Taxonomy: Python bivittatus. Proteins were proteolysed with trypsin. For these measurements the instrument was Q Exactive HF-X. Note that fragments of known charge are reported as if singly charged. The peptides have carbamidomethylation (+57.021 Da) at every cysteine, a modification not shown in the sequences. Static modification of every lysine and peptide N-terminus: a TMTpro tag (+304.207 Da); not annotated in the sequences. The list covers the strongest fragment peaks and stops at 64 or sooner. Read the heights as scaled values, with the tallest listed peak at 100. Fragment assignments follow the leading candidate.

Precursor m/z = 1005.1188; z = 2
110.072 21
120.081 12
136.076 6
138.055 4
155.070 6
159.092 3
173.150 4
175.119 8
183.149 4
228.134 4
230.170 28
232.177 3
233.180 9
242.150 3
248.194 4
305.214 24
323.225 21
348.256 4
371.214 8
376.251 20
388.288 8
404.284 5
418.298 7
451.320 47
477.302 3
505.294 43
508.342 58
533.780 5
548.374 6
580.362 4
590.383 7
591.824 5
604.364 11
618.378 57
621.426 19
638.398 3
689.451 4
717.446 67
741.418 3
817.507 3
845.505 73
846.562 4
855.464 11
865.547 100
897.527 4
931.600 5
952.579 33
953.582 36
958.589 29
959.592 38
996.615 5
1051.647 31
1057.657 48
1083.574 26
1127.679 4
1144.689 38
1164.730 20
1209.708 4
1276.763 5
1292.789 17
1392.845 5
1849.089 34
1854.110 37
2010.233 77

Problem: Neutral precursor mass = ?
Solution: By the relation M = (m/z − 1.00728) × 2, M is 2008.223 Da.

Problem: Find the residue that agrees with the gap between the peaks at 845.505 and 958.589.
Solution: The observed gap, 113.084, agrees with the residue mass of leucine or isoleucine (L/I), 113.084.

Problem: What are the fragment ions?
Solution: {"y(5)": 865.547, "b(5)": 845.505, "b(4)": 717.446, "y(2)": 508.342, "b(3)": 618.378, "b(7)": 1057.657, "y(1)": 451.320, "b(2)": 505.294, "b(8)": 1144.689, "y(6) isotope": 953.582, "y(6)": 952.579, "y(7)": 1051.647, "b(6)": 958.589, "whole tag": 305.214, "y(8)": 1164.730, "b(1)": 376.251, "y(3)": 621.426, "y(9)": 1292.789, "immonium F": 120.081, "a(3)": 590.383, "a(1)": 348.256, "internal VQ": 228.134, "a(4)": 689.451, "a(5)": 817.507, "a(2)": 477.302, "internal QL": 242.150}

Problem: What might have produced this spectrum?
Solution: AELVQLVSPFLGK
Chance of being right: 99%
Not ruled out: n/a

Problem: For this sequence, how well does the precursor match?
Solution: With a calculated m/z of 1005.1182, the error comes to +0.6 ppm.